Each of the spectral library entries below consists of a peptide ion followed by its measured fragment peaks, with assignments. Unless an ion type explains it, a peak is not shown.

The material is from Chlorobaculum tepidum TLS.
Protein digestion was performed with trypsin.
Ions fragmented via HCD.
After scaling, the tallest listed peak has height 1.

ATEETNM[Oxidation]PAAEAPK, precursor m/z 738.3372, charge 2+
201.087;0.042(int AE) 203.103;0.070(int TE-CO) 213.088;0.070(int TE-H2O) 226.155;0.100(y2-H2O)
231.098;0.152(int TE) 241.082;0.076(int EE-H2O) 244.165;0.483(y2) 259.093;0.096(int EE)
284.124;0.232(b3-H2O) 302.135;0.090(b3) 315.202;0.243(y3) 342.130;0.101(int TEE-H2O)
360.140;0.113(int TEE) 369.177;0.108(int PAAE) 431.176;0.072(b4) 440.215;0.170(int PAAEA)
444.244;0.106(y4) 515.283;0.160(y5) 683.372;1.000(y7) 706.336;0.097(prec-CH4SO++)
766.406;0.087(y8-CH4SO) 793.304;0.055(b7) 830.407;0.174(y8) 880.452;0.155(y9-CH4SO)
944.450;0.247(y9) 981.499;0.197(y10-CH4SO) 1045.497;0.204(y10) 1110.541;0.189(y11-CH4SO)
1174.540;0.117(y11) 1239.586;0.061(y12-CH4SO)
P(correct): 0.99

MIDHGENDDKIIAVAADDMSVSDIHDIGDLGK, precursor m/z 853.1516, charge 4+
185.128;0.275(int IA) 204.134;0.328(y2) 217.136;0.532(a2) 225.097;0.109(int DH-CO)
229.118;0.116(int ID) 242.150;0.194(int AVA) 244.129;0.118(int DK) 245.132;0.130(b2)
253.093;0.195(int DH) 284.197;0.166(int IAV) 302.099;0.213(int ADD) 317.218;0.597(y3)
366.178;0.172(int IDH) 373.135;0.309(int AADD) 432.244;0.106(y4) 469.223;0.151(a4)
489.266;0.383(y5) 497.217;0.132(b4) 554.241;0.122(b5) 569.238;0.248(b10-H2O++)
602.350;0.376(y6) 625.780;0.175(b11-H2O++) 626.273;0.105(b11-NH3++) 634.784;0.301(b11++)
678.342;0.136(y13++) 683.280;0.252(b6) 691.327;0.159(b12++) 717.378;0.465(y7)
726.845;0.119(b13++) 797.323;0.177(b7) 836.428;0.130(y8-H2O) 912.351;0.408(b8)
967.521;0.272(y9) 979.458;0.123(y19++) 1027.378;1.000(b9) 1082.548;0.117(y10)
1083.542;0.117(y10 iso1) 1155.471;0.386(b10) 1169.579;0.760(y11) 1268.649;0.237(y12)
1355.680;0.376(y13) 1716.784;0.167(y16)
P(correct): 0.99

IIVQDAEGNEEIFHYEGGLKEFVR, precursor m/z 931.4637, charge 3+
199.180;1.000(a2) 201.087;0.090(int AE) 227.175;0.810(b2) 228.134;0.160(int VQ)
244.092;0.144(int QD) 259.093;0.130(int EE) 343.162;0.150(int VQD) 372.178;0.089(int EEI)
550.299;0.147(y4) 667.845;0.135(y11++) 741.384;0.170(y12++) 905.519;0.492(y8)
1012.495;0.199(y17++) 1034.562;0.366(y9) 1112.538;0.166(y19++) 1170.052;0.122(y20++)
1170.548;0.212(y20++ iso1) 1197.625;0.667(y10) 1283.610;0.147(y22++) 1334.683;0.521(y11)
1481.753;0.544(y12) 1594.836;0.149(y13)
P(correct): 0.99